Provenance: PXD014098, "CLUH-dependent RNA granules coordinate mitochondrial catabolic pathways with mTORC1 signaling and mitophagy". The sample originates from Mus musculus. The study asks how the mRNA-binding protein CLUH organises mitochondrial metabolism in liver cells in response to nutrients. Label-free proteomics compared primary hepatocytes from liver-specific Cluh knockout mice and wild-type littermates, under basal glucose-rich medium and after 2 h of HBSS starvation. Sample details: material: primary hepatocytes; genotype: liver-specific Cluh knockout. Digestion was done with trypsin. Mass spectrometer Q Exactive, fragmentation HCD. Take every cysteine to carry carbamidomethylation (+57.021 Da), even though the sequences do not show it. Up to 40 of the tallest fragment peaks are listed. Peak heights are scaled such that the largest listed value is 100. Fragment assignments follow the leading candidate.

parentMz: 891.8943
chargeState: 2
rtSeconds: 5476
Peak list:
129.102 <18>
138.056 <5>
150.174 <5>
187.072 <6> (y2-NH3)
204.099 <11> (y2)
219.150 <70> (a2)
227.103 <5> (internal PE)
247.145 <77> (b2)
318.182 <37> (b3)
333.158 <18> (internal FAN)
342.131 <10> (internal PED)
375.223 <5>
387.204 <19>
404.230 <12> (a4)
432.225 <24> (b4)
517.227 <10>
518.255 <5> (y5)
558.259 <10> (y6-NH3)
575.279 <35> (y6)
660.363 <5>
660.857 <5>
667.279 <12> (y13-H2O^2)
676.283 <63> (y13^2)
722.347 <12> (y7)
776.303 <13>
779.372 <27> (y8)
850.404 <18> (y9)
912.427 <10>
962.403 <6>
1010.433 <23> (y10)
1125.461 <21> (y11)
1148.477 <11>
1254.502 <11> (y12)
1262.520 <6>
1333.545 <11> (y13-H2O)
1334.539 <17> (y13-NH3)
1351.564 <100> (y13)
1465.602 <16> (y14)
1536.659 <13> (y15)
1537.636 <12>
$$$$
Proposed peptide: VFANPEDCAGFGKGENA - secure
Mass error: +3.4 ppm
Protein's organism: Mus musculus
Termini: one end was not made by the enzyme